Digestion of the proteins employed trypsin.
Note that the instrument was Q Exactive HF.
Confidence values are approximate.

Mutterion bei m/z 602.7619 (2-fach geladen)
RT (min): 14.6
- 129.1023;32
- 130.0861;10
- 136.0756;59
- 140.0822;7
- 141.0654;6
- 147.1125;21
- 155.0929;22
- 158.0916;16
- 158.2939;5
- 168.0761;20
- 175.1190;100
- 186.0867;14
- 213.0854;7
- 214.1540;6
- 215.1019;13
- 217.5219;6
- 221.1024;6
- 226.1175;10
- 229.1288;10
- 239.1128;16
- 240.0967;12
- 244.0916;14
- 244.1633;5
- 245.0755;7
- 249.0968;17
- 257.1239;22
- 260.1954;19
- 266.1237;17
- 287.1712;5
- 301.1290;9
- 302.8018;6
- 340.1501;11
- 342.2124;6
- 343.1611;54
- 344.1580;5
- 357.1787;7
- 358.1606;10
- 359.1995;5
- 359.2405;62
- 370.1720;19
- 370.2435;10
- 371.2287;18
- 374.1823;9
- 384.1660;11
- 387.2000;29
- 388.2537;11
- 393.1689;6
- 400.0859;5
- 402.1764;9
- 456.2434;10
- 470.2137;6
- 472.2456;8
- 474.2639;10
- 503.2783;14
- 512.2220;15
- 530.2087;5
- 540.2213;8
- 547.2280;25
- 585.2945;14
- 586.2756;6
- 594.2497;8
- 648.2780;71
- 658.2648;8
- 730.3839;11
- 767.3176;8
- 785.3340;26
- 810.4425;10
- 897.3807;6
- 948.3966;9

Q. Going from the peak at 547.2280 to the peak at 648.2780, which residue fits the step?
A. Peak-to-peak difference 101.0500; matches threonine (T), residue mass 101.0477.

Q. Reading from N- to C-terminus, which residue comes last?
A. R, arginine.

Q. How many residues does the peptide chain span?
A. Peptide length = 10 residues.

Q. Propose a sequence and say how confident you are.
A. QGAYHTC(cam)PDR
Confidence: 0.99

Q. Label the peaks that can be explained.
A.
mz,ion
175.1190,y1
648.2780,y5
136.0756,Imm-Y
387.2000,y3
785.3340,y6
547.2280,y4
257.1239,b3
168.0761,b2-H2O
370.1720,y3-NH3
239.1128,b3-H2O
158.0916,a2
186.0867,b2
240.0967,b3-NH3
384.1660,y6-H2O²⁺
229.1288,a3
948.3966,y7
402.1764,b4-H2O
301.1290,YH internal
767.3176,y6-H2O
540.2213,b5-NH3
594.2497,prec-NH3²⁺
213.0854,PD internal
393.1689,y6²⁺

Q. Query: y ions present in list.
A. y1, y3, y4, y5, y6 and y7.